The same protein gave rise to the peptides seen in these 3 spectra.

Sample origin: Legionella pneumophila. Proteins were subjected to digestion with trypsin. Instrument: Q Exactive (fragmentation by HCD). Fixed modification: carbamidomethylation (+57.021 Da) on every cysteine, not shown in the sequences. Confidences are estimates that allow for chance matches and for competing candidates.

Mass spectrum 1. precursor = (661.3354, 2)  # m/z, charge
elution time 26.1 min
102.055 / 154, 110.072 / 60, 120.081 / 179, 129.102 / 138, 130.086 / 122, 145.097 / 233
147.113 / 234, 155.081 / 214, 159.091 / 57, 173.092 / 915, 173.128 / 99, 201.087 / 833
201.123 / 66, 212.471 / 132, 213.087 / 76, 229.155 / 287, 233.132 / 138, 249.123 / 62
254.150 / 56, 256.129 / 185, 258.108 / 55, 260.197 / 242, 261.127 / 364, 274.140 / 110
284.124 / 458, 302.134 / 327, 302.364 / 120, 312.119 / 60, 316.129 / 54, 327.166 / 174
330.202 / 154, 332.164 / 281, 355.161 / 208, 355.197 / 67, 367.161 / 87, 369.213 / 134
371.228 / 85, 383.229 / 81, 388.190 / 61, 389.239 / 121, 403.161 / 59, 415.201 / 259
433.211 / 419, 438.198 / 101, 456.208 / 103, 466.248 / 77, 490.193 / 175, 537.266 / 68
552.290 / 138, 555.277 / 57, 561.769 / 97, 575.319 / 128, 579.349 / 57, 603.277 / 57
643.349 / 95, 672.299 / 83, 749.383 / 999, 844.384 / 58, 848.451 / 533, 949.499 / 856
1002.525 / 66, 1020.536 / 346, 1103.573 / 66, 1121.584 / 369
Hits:
* AETATVSSWEIK (99%)
Fragment annotation: 147.11 -> y1, 260.20 -> y2, 389.24 -> y3, 575.32 -> y4, 749.38 -> y6, 848.45 -> y7, 949.50 -> y8, 1020.54 -> y9, 1121.58 -> y10, 201.09 -> b2, 302.13 -> b3, 129.10 -> y1-H2O, 130.09 -> y1-NH3, 371.23 -> y3-H2O, 466.25 -> y8-H2O^2, 1002.53 -> y9-H2O, 1103.57 -> y10-H2O, 552.29 -> y10-H2O^2, 284.12 -> b3-H2O, 355.16 -> b4-H2O, 456.21 -> b5-H2O, 555.28 -> b6-H2O, 173.09 -> a2, 274.14 -> a3, 173.13 -> internal-TV-CO, 201.12 -> internal-TV, 316.13 -> internal-WE, 403.16 -> internal-SWE, 490.19 -> internal-SSWE, 102.06 -> E immonium, 159.09 -> W immonium

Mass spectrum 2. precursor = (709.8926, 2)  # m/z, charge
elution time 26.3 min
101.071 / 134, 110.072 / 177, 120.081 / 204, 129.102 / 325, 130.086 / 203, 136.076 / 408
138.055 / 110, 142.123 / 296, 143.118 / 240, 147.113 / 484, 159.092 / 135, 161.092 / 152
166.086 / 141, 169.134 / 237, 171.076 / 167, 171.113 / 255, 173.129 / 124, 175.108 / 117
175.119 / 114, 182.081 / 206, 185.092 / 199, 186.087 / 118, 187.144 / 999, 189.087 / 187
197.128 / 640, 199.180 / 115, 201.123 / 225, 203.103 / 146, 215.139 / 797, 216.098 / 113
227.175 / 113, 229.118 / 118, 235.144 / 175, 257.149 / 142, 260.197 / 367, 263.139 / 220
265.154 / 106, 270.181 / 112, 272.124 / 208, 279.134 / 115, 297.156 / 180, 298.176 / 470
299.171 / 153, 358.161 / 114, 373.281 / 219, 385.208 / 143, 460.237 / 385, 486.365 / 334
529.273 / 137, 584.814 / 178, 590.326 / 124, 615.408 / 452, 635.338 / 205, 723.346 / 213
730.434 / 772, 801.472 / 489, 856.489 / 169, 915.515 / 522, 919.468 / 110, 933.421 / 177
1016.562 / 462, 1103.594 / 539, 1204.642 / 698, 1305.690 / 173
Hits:
* ITTSTNADELLLK (99%)
Fragment annotation: 147.11 -> y1, 260.20 -> y2, 373.28 -> y3, 486.37 -> y4, 615.41 -> y5, 730.43 -> y6, 801.47 -> y7, 915.52 -> y8, 1016.56 -> y9, 1103.59 -> y10, 1204.64 -> y11, 1305.69 -> y12, 215.14 -> b2, 933.42 -> b9, 129.10 -> y1-H2O, 130.09 -> y1-NH3, 197.13 -> b2-H2O, 298.18 -> b3-H2O, 385.21 -> b4-H2O, 187.14 -> a2, 161.09 -> internal-TS-CO, 171.08 -> internal-TS-H2O, 175.11 -> internal-TT-CO, 185.09 -> internal-TT-H2O, 186.09 -> internal-NA, 189.09 -> internal-TS, 199.18 -> internal-LL-CO, 203.10 -> internal-TT, 216.10 -> internal-TN, 227.18 -> internal-LL, 358.16 -> internal-DEL

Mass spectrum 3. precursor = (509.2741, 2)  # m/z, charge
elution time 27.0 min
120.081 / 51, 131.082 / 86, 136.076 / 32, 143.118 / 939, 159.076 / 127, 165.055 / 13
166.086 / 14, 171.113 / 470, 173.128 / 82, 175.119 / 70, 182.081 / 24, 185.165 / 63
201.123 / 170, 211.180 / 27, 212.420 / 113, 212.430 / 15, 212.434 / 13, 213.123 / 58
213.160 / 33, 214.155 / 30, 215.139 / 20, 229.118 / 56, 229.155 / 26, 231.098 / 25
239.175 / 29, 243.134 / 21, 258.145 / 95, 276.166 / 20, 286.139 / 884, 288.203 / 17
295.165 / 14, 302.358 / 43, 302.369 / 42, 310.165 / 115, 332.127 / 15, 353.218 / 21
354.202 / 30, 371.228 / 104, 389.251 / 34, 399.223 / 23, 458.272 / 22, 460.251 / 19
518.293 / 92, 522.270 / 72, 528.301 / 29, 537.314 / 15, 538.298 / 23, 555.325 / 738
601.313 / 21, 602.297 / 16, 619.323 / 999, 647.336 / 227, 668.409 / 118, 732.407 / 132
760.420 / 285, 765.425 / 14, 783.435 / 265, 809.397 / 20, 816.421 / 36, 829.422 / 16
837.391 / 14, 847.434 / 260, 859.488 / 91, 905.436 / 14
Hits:
* GIDLPSM(ox)IR (99%)
Fragment annotation: 175.12 -> y1, 288.20 -> y2, 522.27 -> y4, 619.32 -> y5, 310.17 -> y5^2, 732.41 -> y6, 847.43 -> y7, 171.11 -> b2, 286.14 -> b3, 399.22 -> b4, 458.27 -> y4-CH4SO, 555.33 -> y5-CH4SO, 601.31 -> y5-H2O, 602.30 -> y5-NH3, 668.41 -> y6-CH4SO, 783.44 -> y7-CH4SO, 829.42 -> y7-H2O, 143.12 -> a2, 258.15 -> a3, 371.23 -> a4, 201.12 -> internal-ID-CO, 229.12 -> internal-ID, 332.13 -> internal-PSM(ox)

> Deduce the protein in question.
Outer-membrane lipoprotein LolB (lolB, A0A128STQ0).

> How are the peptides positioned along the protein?
AETATVSSWEIK (40-51), ITTSTNADELLLK (107-119), GIDLPSMIR (174-182).

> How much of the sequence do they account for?
The coverage comes to 34 of 199 residues, or 17%.